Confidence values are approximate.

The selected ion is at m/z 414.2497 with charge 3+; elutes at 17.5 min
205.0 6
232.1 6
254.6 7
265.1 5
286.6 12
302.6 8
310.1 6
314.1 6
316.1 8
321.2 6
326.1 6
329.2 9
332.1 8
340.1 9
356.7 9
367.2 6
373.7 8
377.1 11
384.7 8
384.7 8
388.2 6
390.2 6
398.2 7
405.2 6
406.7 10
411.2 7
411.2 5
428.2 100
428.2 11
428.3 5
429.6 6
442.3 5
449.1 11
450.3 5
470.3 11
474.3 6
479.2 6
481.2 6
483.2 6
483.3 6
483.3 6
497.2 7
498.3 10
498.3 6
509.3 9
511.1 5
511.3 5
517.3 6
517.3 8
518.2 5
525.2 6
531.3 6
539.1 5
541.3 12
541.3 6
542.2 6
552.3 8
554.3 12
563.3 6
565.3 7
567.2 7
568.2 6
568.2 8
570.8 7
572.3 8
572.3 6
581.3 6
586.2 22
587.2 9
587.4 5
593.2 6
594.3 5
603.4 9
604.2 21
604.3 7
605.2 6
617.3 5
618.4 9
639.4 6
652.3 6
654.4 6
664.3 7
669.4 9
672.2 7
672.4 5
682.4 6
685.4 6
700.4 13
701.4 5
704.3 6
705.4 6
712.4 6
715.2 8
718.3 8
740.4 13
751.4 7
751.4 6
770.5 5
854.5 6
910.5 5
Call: TTGKIAQIPVGR
Conf.: 90%
Close rivals: none found
Elemental formula: C54H97N17O16 | Intensity explained: 24% | Bond coverage: 6 of 11 | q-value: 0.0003 | Protein: ATP synthase subunit alpha, chloroplastic (atpA, P30392) | Measured neutral mass: 1239.727 Da | Order taken from the database: T1-K4, V10-R12
Identified fragments:
428.2: y4
700.4: b7
740.4: y7
541.3: y5
286.6: b6^2
554.3: b6-H2O
669.4: y6
572.3: b6
388.2: b4
910.5: b9
701.4: b7+i

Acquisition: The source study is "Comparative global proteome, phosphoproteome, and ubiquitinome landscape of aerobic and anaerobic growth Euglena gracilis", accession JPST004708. Organism of origin: Euglena gracilis. Recorded for this sample: strain: NIES-48; material: cells; treatment: aerobic; medium: nitrogen-free modified Cramer-Myers medium pH 3.5; extract: K-epsilon-GG ubiquitin remnant peptide enrichment; method: timsTOF HT, 60 min gradient, DDA. The proteins had been digested by trypsin. Fragment tolerance: 0.5 m/z.